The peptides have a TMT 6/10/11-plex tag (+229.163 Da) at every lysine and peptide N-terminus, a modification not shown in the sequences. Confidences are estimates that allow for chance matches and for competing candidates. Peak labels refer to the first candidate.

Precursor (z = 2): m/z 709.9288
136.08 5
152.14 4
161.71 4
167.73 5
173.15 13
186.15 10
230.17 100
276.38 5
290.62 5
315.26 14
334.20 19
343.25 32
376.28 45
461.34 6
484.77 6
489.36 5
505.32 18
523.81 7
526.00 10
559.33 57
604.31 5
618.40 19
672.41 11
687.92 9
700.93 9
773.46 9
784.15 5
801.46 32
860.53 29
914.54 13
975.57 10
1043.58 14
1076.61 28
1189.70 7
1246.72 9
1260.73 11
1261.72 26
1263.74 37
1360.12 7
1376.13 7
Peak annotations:
376.28 → y_1+
505.32 → y_2+
618.40 → y_3+
860.53 → y_5+
1076.61 → y_7+
343.25 → b_1+
559.33 → b_3+
672.41 → b_4+
801.46 → b_5+
914.54 → b_6+
1043.58 → b_7+
315.26 → a_1+
773.46 → a_5+
700.93 → precursor-H2O++
230.17 → intact tag
Interpretation: LTDLELEK - 99%
Formula: C58[13C]8H113N11[15N]2O20
Calculated monoisotopic mass: 1417.8434 Da
Matched intensity: 65%
Cleavages seen: 6 of 7
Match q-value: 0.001
Source protein: Vacuolar protein sorting-associated protein 54 (VPS54, A0A8C0NSK7)
Location: 575-582
Organism: Canis lupus
Precursor neutral mass: 1417.843 Da

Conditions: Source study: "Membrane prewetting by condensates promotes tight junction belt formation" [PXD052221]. organism=Canis lupus familiaris. Sample conditions: strain: MDCK-II. For digestion, trypsin was used. What were the spectra measured on? Orbitrap Fusion Lumos.